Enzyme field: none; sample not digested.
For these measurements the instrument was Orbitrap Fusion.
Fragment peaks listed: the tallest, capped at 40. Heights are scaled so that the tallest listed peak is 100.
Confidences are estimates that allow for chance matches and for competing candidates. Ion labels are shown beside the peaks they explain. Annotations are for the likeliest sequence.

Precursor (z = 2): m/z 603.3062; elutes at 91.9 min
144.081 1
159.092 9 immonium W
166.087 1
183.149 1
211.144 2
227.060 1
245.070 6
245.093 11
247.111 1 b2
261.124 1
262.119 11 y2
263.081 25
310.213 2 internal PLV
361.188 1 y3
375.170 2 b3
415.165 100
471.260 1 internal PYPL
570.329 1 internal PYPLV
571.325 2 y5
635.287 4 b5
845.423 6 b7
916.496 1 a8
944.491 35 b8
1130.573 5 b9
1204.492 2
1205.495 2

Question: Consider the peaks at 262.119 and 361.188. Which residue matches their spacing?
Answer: For a gap of 99.069, the match is valine (V), with residue mass 99.068.

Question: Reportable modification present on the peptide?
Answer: Yes. On the peptide: oxidation on M2.

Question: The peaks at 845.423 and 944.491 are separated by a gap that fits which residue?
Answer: The residue matching the gap of 99.068 is valine (V), residue mass 99.068.

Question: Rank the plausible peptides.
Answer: {"VM[+15.9949]QPYPLVWG": "99%"}

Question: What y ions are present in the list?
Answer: y2, y3 and y5.

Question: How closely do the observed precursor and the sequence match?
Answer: The m/z calculates to 603.3048, so the error is +2.3 ppm.